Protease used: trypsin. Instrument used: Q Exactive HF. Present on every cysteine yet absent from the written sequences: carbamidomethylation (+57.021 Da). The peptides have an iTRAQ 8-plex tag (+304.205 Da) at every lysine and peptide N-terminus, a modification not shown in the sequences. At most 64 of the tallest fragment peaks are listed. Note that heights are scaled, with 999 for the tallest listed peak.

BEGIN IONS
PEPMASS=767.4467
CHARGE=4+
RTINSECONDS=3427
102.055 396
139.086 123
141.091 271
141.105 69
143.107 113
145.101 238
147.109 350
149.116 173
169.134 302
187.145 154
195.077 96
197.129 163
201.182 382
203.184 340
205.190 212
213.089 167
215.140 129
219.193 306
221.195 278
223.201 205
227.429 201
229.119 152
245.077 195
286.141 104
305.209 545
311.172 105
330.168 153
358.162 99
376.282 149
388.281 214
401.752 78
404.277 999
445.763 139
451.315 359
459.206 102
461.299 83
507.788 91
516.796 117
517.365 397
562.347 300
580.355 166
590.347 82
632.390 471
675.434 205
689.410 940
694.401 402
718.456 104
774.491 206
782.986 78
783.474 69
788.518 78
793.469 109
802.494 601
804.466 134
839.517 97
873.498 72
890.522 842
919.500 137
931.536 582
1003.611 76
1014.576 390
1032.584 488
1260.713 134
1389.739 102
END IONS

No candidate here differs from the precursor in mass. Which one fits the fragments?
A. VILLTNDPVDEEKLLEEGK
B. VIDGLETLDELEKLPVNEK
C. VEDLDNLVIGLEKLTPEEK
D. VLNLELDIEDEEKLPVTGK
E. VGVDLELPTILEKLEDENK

Best fit: B
Matching b and y ions: 3 for A, 17 for B, 3 for C, 4 for D and 4 for E.

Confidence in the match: confident, 99%
Peak assignments: 102.055: immonium E | 169.134: PV-28 internal | 187.145: TL-28 internal | 197.129: PV internal | 215.140: TL internal | 229.119: ID internal | 245.077: DE internal | 286.141: IDG internal | 305.209: whole tag | 311.172: PVN internal | 358.162: LDE internal | 376.282: a1 | 404.277: b1 | 445.763: y5^2 | 451.315: y1 | 459.206: ETLD internal | 517.365: b2 | 562.347: y2-18 | 580.355: y2 | 632.390: b3 | 675.434: LEK internal | 689.410: b4 | 694.401: y3 | 718.456: y7^2 | 788.518: LEKL internal | 793.469: y4 | 802.494: b5 | 839.517: y9^2 | 873.498: y5-17 | 890.522: y5 | 931.536: b6 | 1003.611: y6 | 1014.576: b7-18 | 1032.584: b7 | 1389.739: b10